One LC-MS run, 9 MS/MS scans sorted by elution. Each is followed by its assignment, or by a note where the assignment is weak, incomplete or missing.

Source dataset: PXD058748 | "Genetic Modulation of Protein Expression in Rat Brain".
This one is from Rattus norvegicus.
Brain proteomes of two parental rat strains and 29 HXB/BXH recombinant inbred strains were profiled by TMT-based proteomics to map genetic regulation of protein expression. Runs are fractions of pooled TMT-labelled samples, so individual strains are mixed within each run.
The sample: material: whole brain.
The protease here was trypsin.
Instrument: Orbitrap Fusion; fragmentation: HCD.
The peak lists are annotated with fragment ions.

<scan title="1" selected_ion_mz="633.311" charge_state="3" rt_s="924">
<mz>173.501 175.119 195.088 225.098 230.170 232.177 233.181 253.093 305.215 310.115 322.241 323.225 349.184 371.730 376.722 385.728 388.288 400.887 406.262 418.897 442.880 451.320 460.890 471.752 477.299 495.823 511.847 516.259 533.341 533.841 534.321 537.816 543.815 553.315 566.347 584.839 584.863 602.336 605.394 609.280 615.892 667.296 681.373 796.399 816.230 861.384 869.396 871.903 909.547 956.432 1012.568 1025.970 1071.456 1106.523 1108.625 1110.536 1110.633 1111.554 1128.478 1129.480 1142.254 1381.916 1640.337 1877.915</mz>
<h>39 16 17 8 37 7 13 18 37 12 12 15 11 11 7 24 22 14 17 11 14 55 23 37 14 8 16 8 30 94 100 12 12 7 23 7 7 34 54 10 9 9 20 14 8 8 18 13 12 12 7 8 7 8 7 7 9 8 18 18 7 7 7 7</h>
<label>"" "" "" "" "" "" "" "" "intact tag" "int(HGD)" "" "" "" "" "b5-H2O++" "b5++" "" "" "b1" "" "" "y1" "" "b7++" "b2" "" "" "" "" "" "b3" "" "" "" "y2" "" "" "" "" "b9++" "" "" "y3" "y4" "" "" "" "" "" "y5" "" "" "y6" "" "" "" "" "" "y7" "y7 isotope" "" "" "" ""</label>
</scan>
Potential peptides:
1. (tmtpro)-TAGVHGDC(cam)DDDK(tmtpro) [secure]
Explained intensity: 37%
Backbone bonds with an ion: 10 of 11
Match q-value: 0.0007
Observed mass: 1896.911 Da

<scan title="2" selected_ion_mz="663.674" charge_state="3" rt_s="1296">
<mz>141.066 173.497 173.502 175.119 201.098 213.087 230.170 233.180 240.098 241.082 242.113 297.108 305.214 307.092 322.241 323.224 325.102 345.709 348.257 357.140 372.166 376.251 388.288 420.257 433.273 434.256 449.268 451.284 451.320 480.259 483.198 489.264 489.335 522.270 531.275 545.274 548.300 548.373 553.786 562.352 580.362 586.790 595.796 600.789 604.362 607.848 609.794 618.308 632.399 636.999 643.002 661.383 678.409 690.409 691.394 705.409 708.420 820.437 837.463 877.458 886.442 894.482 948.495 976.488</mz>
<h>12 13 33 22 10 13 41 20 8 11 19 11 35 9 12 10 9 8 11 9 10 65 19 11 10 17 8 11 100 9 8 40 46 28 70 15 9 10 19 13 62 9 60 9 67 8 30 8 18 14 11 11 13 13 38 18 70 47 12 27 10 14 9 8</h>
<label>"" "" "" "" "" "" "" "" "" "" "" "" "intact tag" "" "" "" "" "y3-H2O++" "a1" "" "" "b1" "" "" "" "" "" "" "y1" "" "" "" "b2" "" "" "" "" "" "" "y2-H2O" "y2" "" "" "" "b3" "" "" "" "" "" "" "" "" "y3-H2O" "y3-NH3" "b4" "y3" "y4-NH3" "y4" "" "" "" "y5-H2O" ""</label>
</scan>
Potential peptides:
1. (tmtpro)-AIDTNGM(ox)EEQEK(tmtpro) [secure]
Explained intensity: 43%
Backbone bonds with an ion: 8 of 11
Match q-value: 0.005
Observed mass: 1988.000 Da

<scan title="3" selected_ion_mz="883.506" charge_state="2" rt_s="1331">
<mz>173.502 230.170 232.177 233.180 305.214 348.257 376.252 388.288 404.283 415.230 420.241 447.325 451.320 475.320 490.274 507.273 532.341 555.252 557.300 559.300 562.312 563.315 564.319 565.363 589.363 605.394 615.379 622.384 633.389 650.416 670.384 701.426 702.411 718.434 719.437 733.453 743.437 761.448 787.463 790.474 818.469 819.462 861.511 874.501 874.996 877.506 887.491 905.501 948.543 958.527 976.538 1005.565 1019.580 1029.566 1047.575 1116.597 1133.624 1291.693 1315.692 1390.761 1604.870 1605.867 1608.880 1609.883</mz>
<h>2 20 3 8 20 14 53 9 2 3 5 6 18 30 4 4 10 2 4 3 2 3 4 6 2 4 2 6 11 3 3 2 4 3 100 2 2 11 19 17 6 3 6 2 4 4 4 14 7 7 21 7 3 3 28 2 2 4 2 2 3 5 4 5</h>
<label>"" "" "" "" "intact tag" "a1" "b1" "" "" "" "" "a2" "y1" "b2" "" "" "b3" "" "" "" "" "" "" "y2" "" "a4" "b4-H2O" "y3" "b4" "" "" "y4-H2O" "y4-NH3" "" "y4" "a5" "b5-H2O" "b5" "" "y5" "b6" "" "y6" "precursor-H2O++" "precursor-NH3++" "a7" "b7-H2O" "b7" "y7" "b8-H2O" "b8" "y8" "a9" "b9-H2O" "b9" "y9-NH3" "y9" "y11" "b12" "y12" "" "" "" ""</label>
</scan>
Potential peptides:
1. (tmtpro)-AVGTQGSAAPGNK(tmtpro) [secure]
Explained intensity: 78%
Backbone bonds with an ion: 12 of 12
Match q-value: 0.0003
Observed mass: 1764.997 Da

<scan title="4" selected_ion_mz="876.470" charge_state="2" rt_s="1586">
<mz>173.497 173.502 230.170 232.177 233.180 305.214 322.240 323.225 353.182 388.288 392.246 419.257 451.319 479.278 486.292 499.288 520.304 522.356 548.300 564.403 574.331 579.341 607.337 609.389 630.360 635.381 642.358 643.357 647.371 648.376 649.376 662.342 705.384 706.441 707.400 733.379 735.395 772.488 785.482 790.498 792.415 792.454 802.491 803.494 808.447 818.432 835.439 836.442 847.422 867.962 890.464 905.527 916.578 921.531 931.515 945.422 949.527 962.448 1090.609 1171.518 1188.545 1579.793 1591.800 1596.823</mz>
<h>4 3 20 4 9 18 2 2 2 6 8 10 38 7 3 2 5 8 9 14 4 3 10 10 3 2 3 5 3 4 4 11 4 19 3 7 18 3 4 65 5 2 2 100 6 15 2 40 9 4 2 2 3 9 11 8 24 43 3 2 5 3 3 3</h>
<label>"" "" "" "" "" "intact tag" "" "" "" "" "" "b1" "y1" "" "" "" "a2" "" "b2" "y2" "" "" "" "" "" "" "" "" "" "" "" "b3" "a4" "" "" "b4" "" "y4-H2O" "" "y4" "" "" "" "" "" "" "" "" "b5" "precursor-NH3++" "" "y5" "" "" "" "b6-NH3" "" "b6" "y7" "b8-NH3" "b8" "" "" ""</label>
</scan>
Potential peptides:
1. (tmtpro)-NENANDPELK(tmtpro) [secure]
Explained intensity: 39%
Backbone bonds with an ion: 8 of 9
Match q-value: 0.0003
Observed mass: 1750.925 Da

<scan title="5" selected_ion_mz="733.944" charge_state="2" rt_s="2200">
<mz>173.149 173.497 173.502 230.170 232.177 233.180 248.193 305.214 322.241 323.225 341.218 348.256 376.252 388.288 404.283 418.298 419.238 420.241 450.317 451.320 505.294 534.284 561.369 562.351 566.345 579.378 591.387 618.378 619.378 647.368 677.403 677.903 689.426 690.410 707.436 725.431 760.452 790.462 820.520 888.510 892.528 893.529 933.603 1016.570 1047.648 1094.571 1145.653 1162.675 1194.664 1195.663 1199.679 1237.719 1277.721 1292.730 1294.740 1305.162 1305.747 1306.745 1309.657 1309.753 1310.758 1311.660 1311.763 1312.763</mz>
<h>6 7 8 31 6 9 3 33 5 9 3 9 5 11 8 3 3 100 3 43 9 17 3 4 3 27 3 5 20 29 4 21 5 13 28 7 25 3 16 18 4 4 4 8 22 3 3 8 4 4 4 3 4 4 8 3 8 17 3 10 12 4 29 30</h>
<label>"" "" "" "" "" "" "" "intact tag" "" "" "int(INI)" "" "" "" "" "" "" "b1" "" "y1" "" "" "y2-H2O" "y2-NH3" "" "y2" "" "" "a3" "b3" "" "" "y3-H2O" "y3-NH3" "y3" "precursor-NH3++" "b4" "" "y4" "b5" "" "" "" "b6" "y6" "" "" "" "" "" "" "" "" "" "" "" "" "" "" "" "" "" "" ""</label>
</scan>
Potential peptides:
1. (tmtpro)-DINIQQK(tmtpro) [favoured]
2. (tmtpro)-DNIIQQK(tmtpro) [outside chance]
These differ by one swap of neighbours.
Observed mass: 1465.873 Da

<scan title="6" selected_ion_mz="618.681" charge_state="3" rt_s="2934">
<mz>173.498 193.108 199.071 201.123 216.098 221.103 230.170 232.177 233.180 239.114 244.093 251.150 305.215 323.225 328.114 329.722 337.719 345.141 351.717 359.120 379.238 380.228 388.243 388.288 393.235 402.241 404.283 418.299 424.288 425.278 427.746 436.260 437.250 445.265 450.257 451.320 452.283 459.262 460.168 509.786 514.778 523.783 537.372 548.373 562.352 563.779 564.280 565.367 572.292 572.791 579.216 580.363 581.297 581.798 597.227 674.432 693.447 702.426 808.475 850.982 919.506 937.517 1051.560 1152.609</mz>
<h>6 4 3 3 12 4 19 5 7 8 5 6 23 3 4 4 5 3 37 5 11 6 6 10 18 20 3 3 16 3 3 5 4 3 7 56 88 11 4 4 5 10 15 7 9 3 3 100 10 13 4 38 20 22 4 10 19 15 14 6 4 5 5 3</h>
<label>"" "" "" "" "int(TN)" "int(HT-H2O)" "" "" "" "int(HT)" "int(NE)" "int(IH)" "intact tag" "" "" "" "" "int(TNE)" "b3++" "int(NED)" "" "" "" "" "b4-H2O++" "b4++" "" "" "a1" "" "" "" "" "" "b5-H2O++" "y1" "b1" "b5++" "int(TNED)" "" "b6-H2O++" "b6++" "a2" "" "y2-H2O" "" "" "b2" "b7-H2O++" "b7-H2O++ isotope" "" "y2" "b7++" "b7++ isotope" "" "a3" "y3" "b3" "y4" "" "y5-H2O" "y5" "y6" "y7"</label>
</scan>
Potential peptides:
1. (tmtpro)-FIHTNEDLEK(tmtpro) [secure]
Explained intensity: 81%
Backbone bonds with an ion: 9 of 9
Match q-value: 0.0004
Observed mass: 1853.021 Da

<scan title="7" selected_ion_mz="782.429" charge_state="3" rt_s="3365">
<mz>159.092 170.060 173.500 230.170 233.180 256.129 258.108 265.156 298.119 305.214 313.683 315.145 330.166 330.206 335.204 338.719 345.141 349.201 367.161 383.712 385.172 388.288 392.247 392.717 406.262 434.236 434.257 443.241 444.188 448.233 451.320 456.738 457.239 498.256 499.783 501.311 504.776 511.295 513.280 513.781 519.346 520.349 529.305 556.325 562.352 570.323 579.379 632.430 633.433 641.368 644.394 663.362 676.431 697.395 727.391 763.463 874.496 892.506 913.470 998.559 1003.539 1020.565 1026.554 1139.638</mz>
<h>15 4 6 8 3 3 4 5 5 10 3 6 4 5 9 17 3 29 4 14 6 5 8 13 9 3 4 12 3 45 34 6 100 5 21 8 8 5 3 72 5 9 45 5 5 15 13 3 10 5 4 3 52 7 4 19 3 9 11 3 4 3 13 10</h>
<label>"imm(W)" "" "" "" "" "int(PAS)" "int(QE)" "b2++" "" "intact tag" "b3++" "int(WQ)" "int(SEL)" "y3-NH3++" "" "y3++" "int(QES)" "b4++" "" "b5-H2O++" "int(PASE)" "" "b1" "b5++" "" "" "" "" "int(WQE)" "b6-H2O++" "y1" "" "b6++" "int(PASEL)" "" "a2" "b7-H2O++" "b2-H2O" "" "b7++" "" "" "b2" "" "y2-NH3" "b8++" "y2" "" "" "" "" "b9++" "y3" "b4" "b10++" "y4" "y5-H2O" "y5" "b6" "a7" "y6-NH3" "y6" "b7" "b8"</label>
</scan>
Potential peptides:
1. (tmtpro)-SHPASELLWQESPQK(tmtpro) [secure]
Explained intensity: 82%
Backbone bonds with an ion: 14 of 14
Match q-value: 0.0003
Observed mass: 2344.265 Da

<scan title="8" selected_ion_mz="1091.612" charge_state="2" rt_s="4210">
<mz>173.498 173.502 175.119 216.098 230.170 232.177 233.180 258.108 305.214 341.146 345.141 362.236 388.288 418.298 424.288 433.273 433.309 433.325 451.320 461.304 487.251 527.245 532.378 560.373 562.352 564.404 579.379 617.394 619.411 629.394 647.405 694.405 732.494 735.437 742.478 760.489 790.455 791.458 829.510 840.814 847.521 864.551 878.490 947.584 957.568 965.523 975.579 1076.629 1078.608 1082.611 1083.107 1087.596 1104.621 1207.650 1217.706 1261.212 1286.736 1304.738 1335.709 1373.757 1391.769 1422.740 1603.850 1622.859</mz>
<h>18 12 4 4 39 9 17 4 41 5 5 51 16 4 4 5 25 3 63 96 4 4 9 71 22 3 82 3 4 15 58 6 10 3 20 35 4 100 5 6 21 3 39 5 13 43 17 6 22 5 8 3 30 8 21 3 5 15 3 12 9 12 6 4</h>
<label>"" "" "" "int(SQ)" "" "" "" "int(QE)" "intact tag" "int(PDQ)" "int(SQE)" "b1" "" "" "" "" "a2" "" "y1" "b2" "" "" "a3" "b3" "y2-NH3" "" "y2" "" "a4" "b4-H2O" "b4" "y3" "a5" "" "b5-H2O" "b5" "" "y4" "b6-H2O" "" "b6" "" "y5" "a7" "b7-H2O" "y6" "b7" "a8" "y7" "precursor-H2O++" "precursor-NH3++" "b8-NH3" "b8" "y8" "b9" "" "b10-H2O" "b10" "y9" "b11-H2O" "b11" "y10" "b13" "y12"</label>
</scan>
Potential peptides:
1. (tmtpro)-GVVSLSQELSSPDQK(tmtpro) [secure]
Explained intensity: 86%
Backbone bonds with an ion: 14 of 14
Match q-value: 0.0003
Observed mass: 2181.209 Da

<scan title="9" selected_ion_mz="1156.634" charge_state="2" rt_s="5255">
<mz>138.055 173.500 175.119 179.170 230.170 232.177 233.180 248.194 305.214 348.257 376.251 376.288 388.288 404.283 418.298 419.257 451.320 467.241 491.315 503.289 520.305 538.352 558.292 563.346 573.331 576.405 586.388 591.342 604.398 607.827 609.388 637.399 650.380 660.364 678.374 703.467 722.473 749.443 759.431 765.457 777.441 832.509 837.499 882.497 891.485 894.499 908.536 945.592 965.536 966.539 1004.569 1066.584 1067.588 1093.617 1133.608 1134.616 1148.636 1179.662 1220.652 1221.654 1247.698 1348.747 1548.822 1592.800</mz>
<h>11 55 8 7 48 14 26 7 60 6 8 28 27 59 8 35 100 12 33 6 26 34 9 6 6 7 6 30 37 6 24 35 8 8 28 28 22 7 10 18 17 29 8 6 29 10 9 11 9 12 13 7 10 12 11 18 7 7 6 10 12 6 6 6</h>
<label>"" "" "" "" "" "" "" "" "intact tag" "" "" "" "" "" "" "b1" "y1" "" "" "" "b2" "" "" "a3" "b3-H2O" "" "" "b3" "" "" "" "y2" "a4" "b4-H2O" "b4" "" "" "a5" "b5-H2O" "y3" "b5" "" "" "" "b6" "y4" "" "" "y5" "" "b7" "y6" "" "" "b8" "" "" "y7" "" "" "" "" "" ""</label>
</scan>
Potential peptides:
1. (tmtpro)-NTASVNLELTAEQWK(tmtpro) [probable]
Explained intensity: 41%
Backbone bonds with an ion: 14 of 14
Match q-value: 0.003
Observed mass: 2311.253 Da